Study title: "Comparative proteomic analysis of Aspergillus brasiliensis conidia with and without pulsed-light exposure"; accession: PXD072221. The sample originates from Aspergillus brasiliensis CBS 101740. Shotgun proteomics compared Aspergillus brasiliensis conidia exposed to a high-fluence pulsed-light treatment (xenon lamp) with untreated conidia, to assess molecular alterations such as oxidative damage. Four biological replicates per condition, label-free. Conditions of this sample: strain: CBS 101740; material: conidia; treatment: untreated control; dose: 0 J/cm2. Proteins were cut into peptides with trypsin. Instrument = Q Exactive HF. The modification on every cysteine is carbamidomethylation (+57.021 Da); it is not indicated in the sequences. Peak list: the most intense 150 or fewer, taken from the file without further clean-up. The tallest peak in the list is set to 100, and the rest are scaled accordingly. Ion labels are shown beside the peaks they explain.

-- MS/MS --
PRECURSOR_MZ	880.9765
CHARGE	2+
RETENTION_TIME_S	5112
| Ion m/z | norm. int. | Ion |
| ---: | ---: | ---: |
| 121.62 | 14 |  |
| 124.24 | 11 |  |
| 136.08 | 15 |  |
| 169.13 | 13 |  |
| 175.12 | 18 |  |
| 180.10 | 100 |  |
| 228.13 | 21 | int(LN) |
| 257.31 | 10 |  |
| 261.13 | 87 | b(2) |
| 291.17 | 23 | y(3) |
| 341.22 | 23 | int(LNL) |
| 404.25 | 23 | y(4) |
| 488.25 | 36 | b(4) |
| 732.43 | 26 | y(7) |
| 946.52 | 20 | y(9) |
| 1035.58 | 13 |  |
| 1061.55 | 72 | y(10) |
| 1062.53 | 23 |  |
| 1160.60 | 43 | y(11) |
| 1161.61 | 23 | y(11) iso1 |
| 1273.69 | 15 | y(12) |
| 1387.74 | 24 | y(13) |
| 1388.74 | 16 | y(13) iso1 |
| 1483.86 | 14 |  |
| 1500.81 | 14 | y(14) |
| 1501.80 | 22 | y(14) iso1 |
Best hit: IM(+15.99)LNLVDDVTNLLGSK (confidence 99%)
Modified residues: oxidation on M2
Formula: C76H133N19O26S
Share of listed intensity explained: 68%
Bonds covered: 9 of 15
Protein match: DM2 domain-containing protein (ASPBRDRAFT_155725, A0A1L9UG55)
Position in protein: 260-275
Neutral mass: 1759.938 Da